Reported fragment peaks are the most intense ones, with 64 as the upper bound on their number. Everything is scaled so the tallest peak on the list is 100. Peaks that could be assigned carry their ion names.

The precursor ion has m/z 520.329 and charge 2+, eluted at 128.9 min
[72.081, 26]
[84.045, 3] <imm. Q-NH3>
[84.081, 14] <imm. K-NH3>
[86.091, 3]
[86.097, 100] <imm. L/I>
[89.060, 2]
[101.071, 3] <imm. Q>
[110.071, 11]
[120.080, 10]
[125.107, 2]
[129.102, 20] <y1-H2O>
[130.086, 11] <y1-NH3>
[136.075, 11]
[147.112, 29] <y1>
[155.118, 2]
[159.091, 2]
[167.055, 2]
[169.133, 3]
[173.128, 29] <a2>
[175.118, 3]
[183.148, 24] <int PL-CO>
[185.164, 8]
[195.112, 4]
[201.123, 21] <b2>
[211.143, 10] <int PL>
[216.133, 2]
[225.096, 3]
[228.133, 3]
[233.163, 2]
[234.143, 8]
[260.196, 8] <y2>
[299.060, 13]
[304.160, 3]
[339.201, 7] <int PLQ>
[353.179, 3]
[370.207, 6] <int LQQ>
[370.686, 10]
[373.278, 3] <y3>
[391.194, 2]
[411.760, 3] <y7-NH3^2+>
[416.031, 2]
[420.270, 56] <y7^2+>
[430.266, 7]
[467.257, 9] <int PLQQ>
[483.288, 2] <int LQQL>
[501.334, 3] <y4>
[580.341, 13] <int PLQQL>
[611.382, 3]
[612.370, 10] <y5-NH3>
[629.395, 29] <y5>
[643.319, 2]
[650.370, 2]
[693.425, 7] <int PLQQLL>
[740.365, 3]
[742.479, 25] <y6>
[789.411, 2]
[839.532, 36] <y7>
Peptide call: LSPLQQLLK
Confidence in the match: 0.99
Modified residues: none | Molecular formula: C48H86N12O13 | Intensity explained: 75% | Backbone bonds with an ion: 7 of 8 | Protein's organism: Saccharomyces cerevisiae | Neutral mass: 1038.643 Da

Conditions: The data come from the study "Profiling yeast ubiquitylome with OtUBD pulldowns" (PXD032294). The biological source of the sample is Saccharomyces cerevisiae. Experimental condition: material: whole cell lysate, affinity pulldown eluate; medium: YPD; time: mid-exponential phase. enzyme=trypsin. The mass spectrometer used for acquisition was Q Exactive.